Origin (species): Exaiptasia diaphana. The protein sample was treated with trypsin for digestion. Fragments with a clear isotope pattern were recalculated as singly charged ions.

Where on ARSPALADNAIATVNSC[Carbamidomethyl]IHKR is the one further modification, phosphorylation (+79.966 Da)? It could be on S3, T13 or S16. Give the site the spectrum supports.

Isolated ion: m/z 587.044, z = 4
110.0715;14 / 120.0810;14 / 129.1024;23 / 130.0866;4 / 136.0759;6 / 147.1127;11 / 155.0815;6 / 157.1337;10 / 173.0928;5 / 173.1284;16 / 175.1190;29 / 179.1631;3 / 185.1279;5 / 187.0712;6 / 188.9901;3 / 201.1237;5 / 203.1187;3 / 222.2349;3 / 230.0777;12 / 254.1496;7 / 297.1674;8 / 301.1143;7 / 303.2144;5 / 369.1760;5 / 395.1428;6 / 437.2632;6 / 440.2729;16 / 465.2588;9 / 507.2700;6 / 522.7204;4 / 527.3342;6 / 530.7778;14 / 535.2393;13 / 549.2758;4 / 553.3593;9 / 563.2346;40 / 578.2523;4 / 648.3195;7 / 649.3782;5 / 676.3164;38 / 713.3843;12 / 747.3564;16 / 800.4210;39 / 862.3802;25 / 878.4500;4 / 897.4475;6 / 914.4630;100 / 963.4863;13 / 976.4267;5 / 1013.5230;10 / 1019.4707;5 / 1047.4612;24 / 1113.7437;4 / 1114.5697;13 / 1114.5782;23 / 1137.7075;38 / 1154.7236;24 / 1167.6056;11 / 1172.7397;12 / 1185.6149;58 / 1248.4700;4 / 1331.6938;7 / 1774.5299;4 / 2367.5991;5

The ions b5 at 563.2346, b6 at 676.3164 and y10 at 1185.6149 fit S3 and not T13. Modification at S3 explains b5 at 563.2346, y7 at 914.4630 and y10 at 1185.6149; modification at S16 does not. The position is S3, as in ARS[Phospho]PALADNAIATVNSC[Carbamidomethyl]IHKR.

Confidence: firm
Ion assignments: y7 914.4630, y10 1185.6149, b5 563.2346, y6 800.4210, b6 676.3164, y1 175.1190, b8 862.3802, b10 1047.4612, y9 1114.5782, y3 440.2729, b7 747.3564, int TV-CO 173.1284, immonium H 110.0715, a5 535.2393, y5 713.3843, int DN 230.0777, y10-H2O 1167.6056, y8 1013.5230, int AL-CO 157.1337, b5-H3PO4 465.2588, y4 553.3593, b3-H3PO4 297.1674, a6 648.3195, int ADN 301.1143, b3 395.1428, y8^2 507.2700, int AT-H2O 155.0815, int AD 187.0712, y2 303.2144, int AL 185.1279, int TV 201.1237, b9 976.4267, b7-H3PO4 649.3782, a10 1019.4707, int AT 173.0928, y9-NH3^2 549.2758, b9-H3PO4 878.4500